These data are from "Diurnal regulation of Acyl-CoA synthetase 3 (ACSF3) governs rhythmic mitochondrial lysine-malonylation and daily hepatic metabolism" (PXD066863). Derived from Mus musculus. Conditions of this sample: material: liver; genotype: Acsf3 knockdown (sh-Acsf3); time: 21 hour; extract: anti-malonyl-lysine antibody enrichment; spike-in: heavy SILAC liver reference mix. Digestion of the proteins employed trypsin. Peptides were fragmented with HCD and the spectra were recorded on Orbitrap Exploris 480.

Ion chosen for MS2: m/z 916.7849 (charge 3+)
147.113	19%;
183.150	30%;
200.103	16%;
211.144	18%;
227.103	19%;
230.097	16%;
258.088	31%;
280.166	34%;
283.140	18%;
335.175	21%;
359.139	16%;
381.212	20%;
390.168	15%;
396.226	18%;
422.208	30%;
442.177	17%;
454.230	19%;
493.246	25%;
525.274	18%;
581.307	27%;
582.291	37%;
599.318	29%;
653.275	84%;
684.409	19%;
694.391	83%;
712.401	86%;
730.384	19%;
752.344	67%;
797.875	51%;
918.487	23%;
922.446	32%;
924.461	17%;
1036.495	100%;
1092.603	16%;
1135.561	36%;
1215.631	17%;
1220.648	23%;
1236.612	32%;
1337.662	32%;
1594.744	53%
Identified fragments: 712.401 -> b8, 653.275 -> y6, 694.391 -> b8-H2O, 752.344 -> y7, 582.291 -> b7-NH3, 183.150 -> internal-LP-CO, 422.208 -> y4, 599.318 -> b7, 581.307 -> b7-H2O, 493.246 -> y5, 335.175 -> y3, 684.409 -> a8, 454.230 -> b5-NH3, 147.113 -> y1, 283.140 -> b3-H2O, 396.226 -> b4-H2O, 211.144 -> internal-LP, 1092.603 -> b12-H2O, 200.103 -> b2, 359.139 -> internal-TPC[+57.0215]
Call: QATLGAGLPISTPC[+57.0215]TTVNK[+86.0004]VC[+57.0215]ASGMK
Assignment confidence: probable, 90%
Other candidates: none close
PTMs: carbamidomethylation on C14, malonylation on K19 and carbamidomethylation on C21 | Formula: C114H194N32O40S3 | Calculated monoisotopic mass: 2747.3292 Da | Error: +1.3 ppm | Backbone bonds with an ion: 9 of 25 | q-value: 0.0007 | Organism: Mus musculus | Precursor neutral mass: 2747.333 Da